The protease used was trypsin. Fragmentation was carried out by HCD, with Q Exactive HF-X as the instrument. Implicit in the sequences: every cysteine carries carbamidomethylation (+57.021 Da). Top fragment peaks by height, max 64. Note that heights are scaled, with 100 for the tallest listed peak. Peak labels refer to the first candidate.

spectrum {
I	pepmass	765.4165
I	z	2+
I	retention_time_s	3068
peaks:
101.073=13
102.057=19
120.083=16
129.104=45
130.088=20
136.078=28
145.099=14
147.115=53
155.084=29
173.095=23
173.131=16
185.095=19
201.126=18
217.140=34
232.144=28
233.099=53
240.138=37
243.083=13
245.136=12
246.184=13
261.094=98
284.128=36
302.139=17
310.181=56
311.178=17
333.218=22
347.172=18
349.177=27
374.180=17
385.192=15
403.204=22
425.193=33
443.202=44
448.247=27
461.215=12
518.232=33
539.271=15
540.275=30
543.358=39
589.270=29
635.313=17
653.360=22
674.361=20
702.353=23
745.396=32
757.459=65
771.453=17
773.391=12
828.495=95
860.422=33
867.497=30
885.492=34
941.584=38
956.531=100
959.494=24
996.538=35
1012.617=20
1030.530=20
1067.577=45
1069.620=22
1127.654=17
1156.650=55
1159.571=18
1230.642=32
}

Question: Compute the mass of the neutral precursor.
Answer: Taking the proton mass 1.00728 off the m/z and then multiplying by 2 gives 1528.818 Da.

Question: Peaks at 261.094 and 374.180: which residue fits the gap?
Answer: Spacing 113.086 -> leucine or isoleucine (L/I), residue mass 113.084.

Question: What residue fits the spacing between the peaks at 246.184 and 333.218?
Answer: Difference 87.034, in line with serine (S) (residue mass 87.032).

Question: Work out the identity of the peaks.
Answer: 147.115 y1 +K, 246.184 y2 +V, 333.218 y3 +S, 543.358 y5 +PL, 771.453 y7 +NN, 885.492 y8 +N, 956.531 y9 +A, 1069.620 y10 +I, 1156.650 y11 +S, 261.094 b2 +EM, 374.180 b3 +I, 461.215 b4 +S, 129.104 y1-H2O, 130.088 y1-NH3, 243.083 b2-H2O, 443.202 b4-H2O, 102.057 a1, 233.099 a2

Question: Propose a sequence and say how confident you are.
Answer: EMISIANNNPLSVK
Estimated probability: 0.99
Probable co-eluting peptide: ATEYAETLLTEYK, 2+, precursor 766.39. Ions: 173.095 b2, 302.139 b3, 310.181 y2, 540.275 y4, 653.360 y5, 867.497 y7, 996.538 y8, 1067.577 y9, 1230.642 y10